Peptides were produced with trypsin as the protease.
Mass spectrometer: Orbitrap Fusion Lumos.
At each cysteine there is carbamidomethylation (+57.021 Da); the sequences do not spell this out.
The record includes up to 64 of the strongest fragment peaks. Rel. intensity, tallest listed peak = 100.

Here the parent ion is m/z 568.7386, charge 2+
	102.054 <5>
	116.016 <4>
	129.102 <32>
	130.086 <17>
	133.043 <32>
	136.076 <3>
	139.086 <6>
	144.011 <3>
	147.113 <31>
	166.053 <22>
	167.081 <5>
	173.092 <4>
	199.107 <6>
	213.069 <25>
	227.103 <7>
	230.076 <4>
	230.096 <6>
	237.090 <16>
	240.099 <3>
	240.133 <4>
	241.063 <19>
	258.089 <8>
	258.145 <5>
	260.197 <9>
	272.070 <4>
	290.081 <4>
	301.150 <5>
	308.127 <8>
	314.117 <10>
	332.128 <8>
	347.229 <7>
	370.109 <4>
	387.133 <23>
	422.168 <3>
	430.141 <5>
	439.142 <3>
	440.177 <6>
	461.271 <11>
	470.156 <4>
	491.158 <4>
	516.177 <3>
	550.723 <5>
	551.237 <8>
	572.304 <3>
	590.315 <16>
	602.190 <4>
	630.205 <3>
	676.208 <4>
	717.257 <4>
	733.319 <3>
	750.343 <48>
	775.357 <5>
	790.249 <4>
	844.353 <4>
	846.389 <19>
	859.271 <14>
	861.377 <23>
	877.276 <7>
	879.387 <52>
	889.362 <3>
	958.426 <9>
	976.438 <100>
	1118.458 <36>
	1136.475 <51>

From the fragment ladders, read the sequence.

The precursor ion (m/z 568.7386, charge 2+) has a neutral mass of 1135.463 Da.

y series | from C-terminus | start H2O + H+ (19.018):
y1 147.113: +128.095 = K
y2 260.197: +113.084 = L/I
y3 347.229: +87.032 = S
y4 461.271: +114.042 = N
y5 590.315: +129.044 = E
y6 750.343: +160.028 = C(+57.02)
y7 879.387: +129.044 = E
y8 976.438: +97.051 = P
Taking the last y ion from MH+ leaves 160.03 = C(+57.02)

Starting from a proton (1.007), the b series reads from the N-terminus:
b2 258.089: +257.082 = a gap that could be C(+57.02) + P, or E + Q
b3 387.133: +129.044 = E
b5 676.208: +289.075 = a gap that could be C(+57.02) + E
b6 790.249: +114.041 = N
b7 877.276: +87.027 = S
Going from the last b ion to the whole peptide (MH+ minus water): 241.18 = a gap that could be K + L/I

The spectrum matches CPECENSLK, whose calculated mass is 1135.464 Da. Caveat: nothing in these steps tells L from I.

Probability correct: 0.99
Assignments: 147.11 y1+ | 260.20 y2+ | 347.23 y3+ | 461.27 y4+ | 590.32 y5+ | 750.34 y6+ | 879.39 y7+ | 976.44 y8+ | 258.09 b2+ | 387.13 b3+ | 676.21 b5+ | 790.25 b6+ | 877.28 b7+ | 129.10 y1-H2O+ | 130.09 y1-NH3+ | 572.30 y5-H2O+ | 733.32 y6-NH3+ | 861.38 y7-H2O+ | 958.43 y8-H2O+ | 859.27 b7-H2O+ | 133.04 a1+ | 230.10 a2+ | 1136.48 precursor+ | 199.11 int PE-CO | 227.10 int PE | 272.07 int EC-H2O | 290.08 int EC | 491.16 int CENS | 516.18 int PECE | 102.05 imm E